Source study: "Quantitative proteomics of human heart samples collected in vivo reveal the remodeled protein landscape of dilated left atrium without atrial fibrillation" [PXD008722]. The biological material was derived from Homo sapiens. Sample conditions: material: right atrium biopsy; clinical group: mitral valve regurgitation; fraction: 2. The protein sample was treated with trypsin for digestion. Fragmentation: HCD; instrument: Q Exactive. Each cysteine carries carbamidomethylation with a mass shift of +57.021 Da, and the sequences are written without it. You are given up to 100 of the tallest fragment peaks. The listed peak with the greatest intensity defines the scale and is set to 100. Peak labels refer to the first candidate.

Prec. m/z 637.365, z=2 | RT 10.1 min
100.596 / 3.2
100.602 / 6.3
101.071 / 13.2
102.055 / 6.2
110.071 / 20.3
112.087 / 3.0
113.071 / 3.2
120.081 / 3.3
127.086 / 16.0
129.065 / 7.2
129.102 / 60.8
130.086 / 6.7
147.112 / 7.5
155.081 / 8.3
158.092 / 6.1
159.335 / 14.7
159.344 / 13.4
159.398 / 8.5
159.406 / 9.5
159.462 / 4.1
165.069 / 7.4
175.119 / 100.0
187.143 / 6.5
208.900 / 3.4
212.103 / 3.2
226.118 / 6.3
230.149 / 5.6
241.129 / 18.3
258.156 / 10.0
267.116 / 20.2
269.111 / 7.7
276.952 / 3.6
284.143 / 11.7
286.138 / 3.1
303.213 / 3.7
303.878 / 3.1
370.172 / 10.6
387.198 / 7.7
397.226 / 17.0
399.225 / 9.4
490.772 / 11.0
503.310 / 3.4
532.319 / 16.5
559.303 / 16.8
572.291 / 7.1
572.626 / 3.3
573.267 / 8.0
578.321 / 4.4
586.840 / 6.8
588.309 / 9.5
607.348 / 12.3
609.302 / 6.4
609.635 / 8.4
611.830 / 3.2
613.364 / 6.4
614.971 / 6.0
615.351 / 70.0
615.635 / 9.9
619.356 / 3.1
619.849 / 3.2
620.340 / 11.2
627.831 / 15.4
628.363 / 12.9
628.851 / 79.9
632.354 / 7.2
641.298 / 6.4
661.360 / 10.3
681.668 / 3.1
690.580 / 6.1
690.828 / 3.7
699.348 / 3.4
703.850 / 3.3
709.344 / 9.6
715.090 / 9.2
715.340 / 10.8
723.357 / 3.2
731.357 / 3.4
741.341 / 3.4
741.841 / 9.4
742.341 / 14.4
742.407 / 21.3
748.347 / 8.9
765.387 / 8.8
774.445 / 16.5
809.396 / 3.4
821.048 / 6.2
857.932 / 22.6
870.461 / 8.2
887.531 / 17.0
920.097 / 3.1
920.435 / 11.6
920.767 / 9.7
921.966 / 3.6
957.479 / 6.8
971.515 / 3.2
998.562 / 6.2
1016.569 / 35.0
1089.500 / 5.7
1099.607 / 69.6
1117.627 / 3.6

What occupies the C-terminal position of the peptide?
Arginine, written R.

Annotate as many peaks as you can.
y1 +R 175.119 | y2 +K 303.213 | y4 +QT 532.319 | y5 +E 661.360 | y6 +I 774.445 | y7 +L 887.531 | y8 +E 1016.569 | y9++ +R 586.840 | b2 +TR 258.156 | b3 +E 387.198 | b5 +LI 613.364 | b6 +E 742.407 | b7 +Q 870.461 | b8 +T 971.515 | b9 +K 1099.607 | y1-NH3 158.092 | y8-H2O 998.562 | y9-NH3++ 578.321 | b2-NH3 241.129 | b3-NH3 370.172 | parent-H2O++ 628.363 | parent-NH3++ 628.851 | immonium Q 101.071 | immonium E 102.055 | immonium R-NH3 112.087

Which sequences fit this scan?
TRELIEQTKR (very high, 99%)

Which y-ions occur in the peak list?
y1, y2, y4, y5, y6, y7, y8 and y9.

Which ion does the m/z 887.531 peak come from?
The m/z 887.531 peak is y7, meaning the last 7 residues (LIEQTKR), charge 1+.

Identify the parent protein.
Thimet oligopeptidase (THOP1, P52888), residues 37 to 46.